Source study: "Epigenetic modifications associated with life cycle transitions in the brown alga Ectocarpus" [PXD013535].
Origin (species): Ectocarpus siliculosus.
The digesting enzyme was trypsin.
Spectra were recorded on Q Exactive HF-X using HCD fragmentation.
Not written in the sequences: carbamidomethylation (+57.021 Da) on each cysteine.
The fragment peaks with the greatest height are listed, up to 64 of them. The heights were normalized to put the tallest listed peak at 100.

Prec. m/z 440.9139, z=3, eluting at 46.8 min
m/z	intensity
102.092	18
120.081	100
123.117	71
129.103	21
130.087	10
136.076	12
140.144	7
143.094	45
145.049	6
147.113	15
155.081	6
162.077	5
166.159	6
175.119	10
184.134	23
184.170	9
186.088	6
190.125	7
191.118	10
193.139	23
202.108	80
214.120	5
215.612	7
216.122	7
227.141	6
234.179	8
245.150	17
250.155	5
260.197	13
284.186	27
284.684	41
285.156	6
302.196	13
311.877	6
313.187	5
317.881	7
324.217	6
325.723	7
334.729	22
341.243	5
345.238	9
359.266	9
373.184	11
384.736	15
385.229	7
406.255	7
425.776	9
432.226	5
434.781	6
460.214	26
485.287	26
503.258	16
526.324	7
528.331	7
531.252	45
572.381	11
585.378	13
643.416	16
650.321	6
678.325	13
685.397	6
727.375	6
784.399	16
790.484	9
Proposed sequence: RTDSAFANVVLK
Chance of being right: 99%
Other possibilities: none
PTMs: none | Chemical formula: C58H97N17O18 | Calculated monoisotopic mass: 1319.7197 Da | Error: +0.1 ppm | Share of listed intensity explained: 33% | Cleavages seen: 8 of 11 | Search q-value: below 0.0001 | Protein: Cytoplasmic ribosomal protein L18 (Esi_0017_0105, D7FML2) | Protein positions: 40-51 | Taxon: Ectocarpus siliculosus | Order not fixed by the main ion series: R1-D3, N8-V9
Peaks accounted for: {"F immonium": 120.08, "y1-H2O": 129.10, "y1-NH3": 130.09, "y1": 147.11, "y2": 260.20, "internal ANV": 285.16, "internal NVV": 313.19, "y3": 359.27, "b3": 373.18, "internal FANV": 432.23, "b4": 460.21, "a5": 503.26, "b5": 531.25, "y5": 572.38, "y6": 643.42, "b6": 678.33, "y7": 790.48}